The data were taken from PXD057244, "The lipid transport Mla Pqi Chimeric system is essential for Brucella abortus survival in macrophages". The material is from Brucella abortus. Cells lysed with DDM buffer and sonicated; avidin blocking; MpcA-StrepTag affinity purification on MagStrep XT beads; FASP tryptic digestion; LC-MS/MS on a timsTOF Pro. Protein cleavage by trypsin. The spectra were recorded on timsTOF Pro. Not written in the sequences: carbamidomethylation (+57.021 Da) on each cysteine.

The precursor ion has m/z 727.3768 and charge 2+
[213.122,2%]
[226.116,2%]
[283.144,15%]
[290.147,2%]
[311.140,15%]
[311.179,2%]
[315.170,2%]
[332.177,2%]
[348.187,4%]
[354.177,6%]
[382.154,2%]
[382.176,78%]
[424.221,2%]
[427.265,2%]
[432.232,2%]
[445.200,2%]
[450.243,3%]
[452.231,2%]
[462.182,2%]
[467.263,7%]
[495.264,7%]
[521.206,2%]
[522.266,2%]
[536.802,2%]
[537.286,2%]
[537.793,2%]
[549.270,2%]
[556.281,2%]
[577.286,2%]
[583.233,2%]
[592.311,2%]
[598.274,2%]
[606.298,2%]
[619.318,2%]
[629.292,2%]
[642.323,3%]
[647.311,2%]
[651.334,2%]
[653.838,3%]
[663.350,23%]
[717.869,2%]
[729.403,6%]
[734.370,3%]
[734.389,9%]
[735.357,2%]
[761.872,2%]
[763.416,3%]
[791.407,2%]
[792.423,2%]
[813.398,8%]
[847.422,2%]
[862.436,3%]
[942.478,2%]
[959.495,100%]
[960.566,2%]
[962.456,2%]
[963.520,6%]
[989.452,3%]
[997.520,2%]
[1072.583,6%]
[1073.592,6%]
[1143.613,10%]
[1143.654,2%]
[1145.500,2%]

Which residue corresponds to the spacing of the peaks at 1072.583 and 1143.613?
The distance between the peaks is 71.030, which fits the residue mass of alanine (A), 71.037.

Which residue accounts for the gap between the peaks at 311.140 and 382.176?
The gap amounts to 71.036; the matching residue is alanine (A) at residue mass 71.037.

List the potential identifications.
1. FYALPQAPQQYK (secure)

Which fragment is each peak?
{"663.350": "y5", "734.389": "y6 +A", "862.436": "y7 +Q", "959.495": "y8 +P", "1072.583": "y9 +L", "536.802": "y9^2+", "1143.613": "y10 +A", "653.838": "y11^2+ +Y", "311.140": "b2 +FY", "382.176": "b3 +A", "495.264": "b4 +L", "592.311": "b5 +P", "791.407": "b7 +QA", "549.270": "y4-NH3", "942.478": "y8-NH3", "283.144": "a2", "354.177": "a3", "467.263": "a4", "763.416": "a7", "226.116": "PQ internal", "522.266": "PQAPQ internal", "1073.592": "y9 13C"}